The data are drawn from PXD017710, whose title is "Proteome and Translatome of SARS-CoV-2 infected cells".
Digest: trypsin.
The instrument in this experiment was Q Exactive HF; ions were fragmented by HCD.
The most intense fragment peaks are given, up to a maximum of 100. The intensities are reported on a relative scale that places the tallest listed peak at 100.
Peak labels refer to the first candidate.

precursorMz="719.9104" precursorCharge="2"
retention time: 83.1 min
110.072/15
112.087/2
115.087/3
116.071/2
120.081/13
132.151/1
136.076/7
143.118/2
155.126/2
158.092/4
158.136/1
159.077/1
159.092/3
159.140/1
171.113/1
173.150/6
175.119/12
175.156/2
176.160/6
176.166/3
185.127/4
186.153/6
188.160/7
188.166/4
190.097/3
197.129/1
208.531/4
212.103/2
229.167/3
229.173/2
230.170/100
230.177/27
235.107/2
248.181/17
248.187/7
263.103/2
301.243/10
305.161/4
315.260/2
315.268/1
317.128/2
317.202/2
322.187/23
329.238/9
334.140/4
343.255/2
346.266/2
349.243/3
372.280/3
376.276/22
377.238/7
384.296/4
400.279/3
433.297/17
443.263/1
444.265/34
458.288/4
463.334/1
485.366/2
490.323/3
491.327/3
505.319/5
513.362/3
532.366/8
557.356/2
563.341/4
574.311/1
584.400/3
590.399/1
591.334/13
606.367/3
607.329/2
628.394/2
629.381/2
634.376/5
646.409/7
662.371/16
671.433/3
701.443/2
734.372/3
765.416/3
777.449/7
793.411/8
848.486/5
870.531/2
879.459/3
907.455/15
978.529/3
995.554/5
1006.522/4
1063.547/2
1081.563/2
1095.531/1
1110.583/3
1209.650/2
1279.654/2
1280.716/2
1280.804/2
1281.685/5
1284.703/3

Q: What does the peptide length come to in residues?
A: Residue count: 9.

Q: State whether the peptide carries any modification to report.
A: Yes. Modification entry: a TMT 6/10/11-plex tag on the N-terminus, deamidation on N2 and a TMT 6/10/11-plex tag on K9.

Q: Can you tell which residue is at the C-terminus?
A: Lysine (K).

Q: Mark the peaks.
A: tag ion at 230.17 | b2+ at 444.27 | y1+ at 376.28 | y2+ at 433.30 | b4+ at 662.37 | b6+ at 907.46 | b3+ at 591.33 | immonium F at 120.08 | a1+ at 301.24 | b1+ at 329.24 | b5+ at 793.41 | y3+ at 532.37 | y4+ at 646.41 | y5+ at 777.45 | y7+ at 995.55 | a4+ at 634.38 | y6+ at 848.49 | a3+ at 563.34 | N(deam)FA internal at 334.14 | b7+ at 1006.52 | a5+ at 765.42 | a6+ at 879.46 | y8+ at 1110.58 | y7-NH3+ at 978.53 | y4-H2O+ at 628.39 | b8+ at 1063.55 | y4-NH3+ at 629.38 | AMN internal at 317.13 | b3-NH3+ at 574.31

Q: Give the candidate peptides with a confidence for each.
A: (tmt)-VN(deam)FAMNVGK(tmt) - 99%

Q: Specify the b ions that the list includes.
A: b1, b2, b3, b4, b5, b6, b7 and b8.

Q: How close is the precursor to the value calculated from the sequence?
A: That is an error of +0.5 ppm, since the calculated m/z is 719.9101.

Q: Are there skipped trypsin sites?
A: Zero missed sites.

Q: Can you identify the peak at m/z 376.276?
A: The peak at m/z 376.276 comes from y1+, that is, the last residue (K), charge 1+.